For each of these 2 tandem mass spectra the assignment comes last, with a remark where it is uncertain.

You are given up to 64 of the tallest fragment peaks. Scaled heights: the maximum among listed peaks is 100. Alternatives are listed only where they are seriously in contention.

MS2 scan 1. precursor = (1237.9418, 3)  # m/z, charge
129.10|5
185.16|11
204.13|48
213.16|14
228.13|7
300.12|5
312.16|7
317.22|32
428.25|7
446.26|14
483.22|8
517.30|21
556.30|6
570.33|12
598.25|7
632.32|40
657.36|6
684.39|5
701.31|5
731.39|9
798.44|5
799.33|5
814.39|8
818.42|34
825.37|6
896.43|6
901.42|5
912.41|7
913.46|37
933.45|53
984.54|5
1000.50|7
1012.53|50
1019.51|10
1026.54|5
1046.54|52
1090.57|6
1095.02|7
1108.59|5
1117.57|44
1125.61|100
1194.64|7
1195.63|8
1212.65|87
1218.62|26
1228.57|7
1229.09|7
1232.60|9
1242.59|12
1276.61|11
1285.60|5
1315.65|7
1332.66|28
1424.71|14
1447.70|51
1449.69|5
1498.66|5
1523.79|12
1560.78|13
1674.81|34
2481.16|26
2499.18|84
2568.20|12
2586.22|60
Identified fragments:
204.13,y2
317.22,y3
446.26,y4
517.30,y5
632.32,y6
731.39,y7
818.42,y8
933.45,y9
1046.54,y10
1117.57,y11
1218.62,y12
1332.66,y13
1447.70,y14
1560.78,y15
1674.81,y16
2499.18,y24
2586.22,y25
213.16,b2
556.30,b5
684.39,b6
798.44,b7
913.46,b8
1012.53,b9
1125.61,b10
1212.65,b11
1523.79,b14
129.10,y1-18
428.25,y4-18
1315.65,y13-17
2481.16,y24-18
2568.20,y25-18
896.43,b8-17
1108.59,b10-17
1194.64,b11-18
1195.63,b11-17
185.16,a2
984.54,a9
228.13,internal-NL
300.12,internal-SPD
312.16,internal-PDV
483.22,internal-PDVGN
598.25,internal-PDVGND
Rank 1: VLVDEKNDVISPDVGNDNLNLDNTALDSVDAEIGK isolated at M+1
Reliability: 0.90
Next best: VLVDEKNDVISPDVGN[+0.9840]DNLNLDNTALDSVDAEIGK (0.05)
The extra dalton could be deamidation or an isotope peak.
Explained intensity: 87% | Bond coverage: 24 of 34 | Neutral mass: 3710.804 Da (M+1 peak)

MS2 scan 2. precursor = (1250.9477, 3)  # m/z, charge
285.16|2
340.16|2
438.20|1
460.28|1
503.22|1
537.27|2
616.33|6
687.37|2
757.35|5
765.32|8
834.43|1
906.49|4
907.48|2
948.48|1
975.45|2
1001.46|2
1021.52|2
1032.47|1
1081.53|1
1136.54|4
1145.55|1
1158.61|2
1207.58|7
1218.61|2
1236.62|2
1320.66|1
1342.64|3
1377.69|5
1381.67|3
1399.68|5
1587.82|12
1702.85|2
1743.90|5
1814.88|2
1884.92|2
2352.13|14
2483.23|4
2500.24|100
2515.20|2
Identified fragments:
460.28,y4
906.49,y8
1021.52,y9
1136.54,y10
1207.58,y11
1320.66,y12
1377.69,y13
1587.82,y15
1702.85,y16
2352.13,y22
2515.20,y23
285.16,b3
1236.62,b13
1399.68,b14
1218.61,b13-18
1381.67,b14-18
340.16,internal-PGGQ
503.22,internal-PGGQY
Rank 1: INGLPGVGEGN[+0.9840]NLYPGGQYFDPLGLADDPTTFAELK
Reliability: 0.25
Next best: INGLPGVGEGNN[+0.9840]LYPGGQYFDPLGLADDPTTFAELK (0.25); IN[+0.9840]GLPGVGEGNNLYPGGQYFDPLGLADDPTTFAELK (0.15)
Positional isomers that this scan does not fully resolve.
Neutral mass: 3749.821 Da

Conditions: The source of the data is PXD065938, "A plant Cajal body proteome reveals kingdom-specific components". organism=Nicotiana benthamiana. Conditions of this sample: material: leaf nuclear fractions and isolated Cajal bodies; extract: fluorescence-activated sorted nuclei and particles, crosslink reversed; method: label-free, Orbitrap Exploris 480, top20 HCD; pooled peak list. Protease: trypsin. Charge deconvolution was applied to those fragments whose charge was readable.